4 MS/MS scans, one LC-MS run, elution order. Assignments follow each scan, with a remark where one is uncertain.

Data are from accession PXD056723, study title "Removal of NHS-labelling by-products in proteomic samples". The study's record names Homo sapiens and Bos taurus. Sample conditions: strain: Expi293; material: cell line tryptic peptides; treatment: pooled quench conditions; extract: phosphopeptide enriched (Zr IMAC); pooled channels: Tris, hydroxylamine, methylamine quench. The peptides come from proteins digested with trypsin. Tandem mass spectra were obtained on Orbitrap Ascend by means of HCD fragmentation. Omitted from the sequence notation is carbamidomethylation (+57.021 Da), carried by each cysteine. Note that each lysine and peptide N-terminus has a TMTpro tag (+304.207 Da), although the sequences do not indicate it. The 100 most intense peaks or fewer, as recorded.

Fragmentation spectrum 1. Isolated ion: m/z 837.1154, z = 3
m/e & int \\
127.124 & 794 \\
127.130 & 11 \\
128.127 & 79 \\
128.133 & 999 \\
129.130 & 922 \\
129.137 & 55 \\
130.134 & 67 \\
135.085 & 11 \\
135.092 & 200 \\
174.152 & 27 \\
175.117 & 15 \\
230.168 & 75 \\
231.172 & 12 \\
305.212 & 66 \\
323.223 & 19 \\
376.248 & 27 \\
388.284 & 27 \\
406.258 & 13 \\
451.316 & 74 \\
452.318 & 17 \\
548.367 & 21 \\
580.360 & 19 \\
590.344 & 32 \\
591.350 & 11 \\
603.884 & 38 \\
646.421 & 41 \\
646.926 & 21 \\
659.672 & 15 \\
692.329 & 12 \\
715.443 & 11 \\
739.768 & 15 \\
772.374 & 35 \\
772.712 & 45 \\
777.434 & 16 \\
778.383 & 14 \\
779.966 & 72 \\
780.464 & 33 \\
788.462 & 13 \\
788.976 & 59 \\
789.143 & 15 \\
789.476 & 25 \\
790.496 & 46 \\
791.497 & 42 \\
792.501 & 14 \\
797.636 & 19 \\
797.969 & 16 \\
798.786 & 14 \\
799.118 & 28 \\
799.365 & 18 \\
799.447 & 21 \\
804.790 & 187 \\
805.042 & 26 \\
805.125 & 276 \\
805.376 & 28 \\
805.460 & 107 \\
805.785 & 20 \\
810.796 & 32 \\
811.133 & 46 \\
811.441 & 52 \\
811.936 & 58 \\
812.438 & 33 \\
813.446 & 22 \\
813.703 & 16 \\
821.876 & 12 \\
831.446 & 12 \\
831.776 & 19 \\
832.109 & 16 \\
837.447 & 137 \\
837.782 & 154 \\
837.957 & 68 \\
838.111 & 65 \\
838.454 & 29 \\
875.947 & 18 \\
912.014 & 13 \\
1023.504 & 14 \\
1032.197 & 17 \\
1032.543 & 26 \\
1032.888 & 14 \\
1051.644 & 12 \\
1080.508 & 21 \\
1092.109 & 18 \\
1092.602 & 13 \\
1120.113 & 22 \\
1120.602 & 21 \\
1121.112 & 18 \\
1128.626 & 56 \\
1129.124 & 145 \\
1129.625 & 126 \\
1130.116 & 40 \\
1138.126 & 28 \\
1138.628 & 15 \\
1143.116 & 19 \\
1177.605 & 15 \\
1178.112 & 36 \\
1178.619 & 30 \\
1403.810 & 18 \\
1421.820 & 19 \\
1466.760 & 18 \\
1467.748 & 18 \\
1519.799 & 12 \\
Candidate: AVDSNNQSKS[Phospho]PLEK - 0.45 or AVDS[Phospho]NNQSKSPLEK - 0.10
The peaks do not settle the modification site.
Neutral mass: 2508.324 Da
Annotation under the best match: {"127.124": "reporter ion", "127.130": "reporter ion", "128.127": "reporter ion", "128.133": "reporter ion", "129.130": "reporter ion", "129.137": "reporter ion", "130.134": "reporter ion", "305.212": "intact tag", "376.248": "b1", "451.316": "y1", "452.318": "y1 13C", "580.360": "y2", "590.344": "b3", "591.350": "b3 13C", "646.421": "y6-H3PO4^2", "646.926": "y6-H3PO4^2 13C", "790.496": "y4", "791.497": "y4 13C", "792.501": "y4 13C2", "811.441": "b10-H3PO4^2", "811.936": "b10-H3PO4^2 13C", "812.438": "b10-H3PO4^2 13C2", "831.446": "precursor-NH3^3", "831.776": "precursor-NH3^3 13C", "832.109": "precursor-NH3^3 13C2"}

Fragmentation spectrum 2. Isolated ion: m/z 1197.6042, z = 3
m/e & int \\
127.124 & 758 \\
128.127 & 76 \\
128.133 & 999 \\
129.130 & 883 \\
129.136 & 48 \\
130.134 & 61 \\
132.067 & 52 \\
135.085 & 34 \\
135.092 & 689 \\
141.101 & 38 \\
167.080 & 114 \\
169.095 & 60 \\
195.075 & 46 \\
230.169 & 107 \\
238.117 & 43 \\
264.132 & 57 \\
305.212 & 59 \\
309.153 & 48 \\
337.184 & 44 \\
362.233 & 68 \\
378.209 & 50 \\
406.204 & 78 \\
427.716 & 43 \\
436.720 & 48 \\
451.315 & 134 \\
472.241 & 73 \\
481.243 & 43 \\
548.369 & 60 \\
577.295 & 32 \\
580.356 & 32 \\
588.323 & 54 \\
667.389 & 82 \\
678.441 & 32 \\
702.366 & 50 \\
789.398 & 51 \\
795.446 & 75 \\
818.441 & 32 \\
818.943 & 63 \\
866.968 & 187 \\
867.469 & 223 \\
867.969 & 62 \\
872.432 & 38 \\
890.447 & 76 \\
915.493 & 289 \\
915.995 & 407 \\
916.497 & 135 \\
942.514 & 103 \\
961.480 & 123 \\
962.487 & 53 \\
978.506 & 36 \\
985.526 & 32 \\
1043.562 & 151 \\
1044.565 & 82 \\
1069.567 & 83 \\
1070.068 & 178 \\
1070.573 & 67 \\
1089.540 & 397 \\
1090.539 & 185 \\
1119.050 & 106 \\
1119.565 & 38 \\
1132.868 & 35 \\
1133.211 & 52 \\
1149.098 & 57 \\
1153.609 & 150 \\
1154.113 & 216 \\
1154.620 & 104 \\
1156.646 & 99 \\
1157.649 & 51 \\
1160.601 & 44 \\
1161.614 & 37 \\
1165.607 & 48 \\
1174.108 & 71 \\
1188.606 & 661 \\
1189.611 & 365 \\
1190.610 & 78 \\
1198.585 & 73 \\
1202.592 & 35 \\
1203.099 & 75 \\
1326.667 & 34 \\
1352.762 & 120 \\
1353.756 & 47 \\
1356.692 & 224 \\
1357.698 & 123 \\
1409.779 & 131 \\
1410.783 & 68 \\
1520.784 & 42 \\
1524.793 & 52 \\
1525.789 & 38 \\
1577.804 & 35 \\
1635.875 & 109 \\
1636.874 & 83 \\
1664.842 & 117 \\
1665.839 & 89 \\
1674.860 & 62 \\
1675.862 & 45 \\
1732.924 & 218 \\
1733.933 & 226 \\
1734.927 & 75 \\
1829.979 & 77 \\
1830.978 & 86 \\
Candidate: GDGY[Phospho]PGVPGPRGLPGPPGPM[Oxidation]GLRGVGDTGAK - 0.55
Neutral mass: 3589.791 Da
Annotation: {"127.124": "reporter ion", "128.127": "reporter ion", "128.133": "reporter ion", "129.130": "reporter ion", "129.136": "reporter ion", "130.134": "reporter ion", "305.212": "intact tag", "362.233": "b1", "451.315": "y1", "795.446": "y5", "818.441": "y14^2", "866.968": "y15^2", "867.469": "y15^2 13C", "867.969": "y15^2 13C2", "872.432": "b15-H2O^2", "915.493": "y16^2", "915.995": "y16^2 13C", "916.497": "y16^2 13C2", "1635.875": "y14", "1636.874": "y14 13C", "1732.924": "y15", "1733.933": "y15 13C", "1734.927": "y15 13C2", "1829.979": "y16", "1830.978": "y16 13C"}

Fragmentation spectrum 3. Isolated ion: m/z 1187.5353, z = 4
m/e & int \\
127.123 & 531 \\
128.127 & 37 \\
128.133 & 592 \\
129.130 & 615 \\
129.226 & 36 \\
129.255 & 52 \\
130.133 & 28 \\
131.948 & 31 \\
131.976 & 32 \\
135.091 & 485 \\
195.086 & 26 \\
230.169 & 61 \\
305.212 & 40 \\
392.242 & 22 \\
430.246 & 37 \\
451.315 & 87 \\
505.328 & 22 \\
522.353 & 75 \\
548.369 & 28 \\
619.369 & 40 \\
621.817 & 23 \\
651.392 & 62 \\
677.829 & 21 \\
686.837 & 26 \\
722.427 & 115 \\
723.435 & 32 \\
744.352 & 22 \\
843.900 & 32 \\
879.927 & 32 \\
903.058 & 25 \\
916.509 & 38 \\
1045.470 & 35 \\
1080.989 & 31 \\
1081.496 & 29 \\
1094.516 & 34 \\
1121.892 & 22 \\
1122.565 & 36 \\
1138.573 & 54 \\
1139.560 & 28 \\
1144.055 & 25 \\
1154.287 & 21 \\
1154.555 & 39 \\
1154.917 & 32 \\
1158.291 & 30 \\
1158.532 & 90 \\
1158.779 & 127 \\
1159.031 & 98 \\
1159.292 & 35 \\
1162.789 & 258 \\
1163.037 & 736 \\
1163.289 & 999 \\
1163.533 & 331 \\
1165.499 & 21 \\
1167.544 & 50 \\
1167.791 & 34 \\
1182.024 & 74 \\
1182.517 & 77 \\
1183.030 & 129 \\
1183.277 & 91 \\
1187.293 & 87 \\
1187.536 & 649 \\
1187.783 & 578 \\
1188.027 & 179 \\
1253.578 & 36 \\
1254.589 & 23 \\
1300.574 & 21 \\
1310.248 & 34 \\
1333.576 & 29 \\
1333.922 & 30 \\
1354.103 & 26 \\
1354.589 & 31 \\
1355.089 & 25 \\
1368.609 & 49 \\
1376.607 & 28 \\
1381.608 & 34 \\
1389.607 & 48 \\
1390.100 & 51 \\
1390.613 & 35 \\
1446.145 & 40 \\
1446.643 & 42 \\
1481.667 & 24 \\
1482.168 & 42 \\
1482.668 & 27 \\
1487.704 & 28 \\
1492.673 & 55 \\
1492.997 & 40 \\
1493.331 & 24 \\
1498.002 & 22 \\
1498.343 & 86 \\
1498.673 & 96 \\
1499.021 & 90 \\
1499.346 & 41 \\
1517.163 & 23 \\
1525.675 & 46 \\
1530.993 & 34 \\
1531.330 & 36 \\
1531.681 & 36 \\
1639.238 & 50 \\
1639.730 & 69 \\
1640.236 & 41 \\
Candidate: no peptide assigned
Neutral mass: 4746.112 Da

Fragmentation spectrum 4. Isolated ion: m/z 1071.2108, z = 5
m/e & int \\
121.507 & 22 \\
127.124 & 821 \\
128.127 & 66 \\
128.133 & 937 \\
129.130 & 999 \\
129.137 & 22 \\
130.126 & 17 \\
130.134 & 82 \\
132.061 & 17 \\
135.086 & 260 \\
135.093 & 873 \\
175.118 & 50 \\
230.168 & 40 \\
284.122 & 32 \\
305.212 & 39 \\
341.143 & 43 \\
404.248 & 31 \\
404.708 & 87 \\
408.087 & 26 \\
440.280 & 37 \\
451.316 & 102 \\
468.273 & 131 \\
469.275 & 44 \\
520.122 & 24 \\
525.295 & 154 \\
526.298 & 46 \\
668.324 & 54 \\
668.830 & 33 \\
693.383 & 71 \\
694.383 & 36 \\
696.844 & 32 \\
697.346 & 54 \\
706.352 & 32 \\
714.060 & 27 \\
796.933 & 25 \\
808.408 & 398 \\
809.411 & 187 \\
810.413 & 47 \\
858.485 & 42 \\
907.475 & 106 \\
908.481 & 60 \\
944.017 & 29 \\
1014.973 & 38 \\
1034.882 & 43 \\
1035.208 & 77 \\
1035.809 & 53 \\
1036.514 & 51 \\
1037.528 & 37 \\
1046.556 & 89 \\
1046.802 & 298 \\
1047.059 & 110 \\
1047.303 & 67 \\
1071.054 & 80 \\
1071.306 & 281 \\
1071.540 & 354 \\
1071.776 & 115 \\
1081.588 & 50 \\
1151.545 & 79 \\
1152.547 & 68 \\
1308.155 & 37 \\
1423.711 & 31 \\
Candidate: unknown
Neutral mass: 5351.018 Da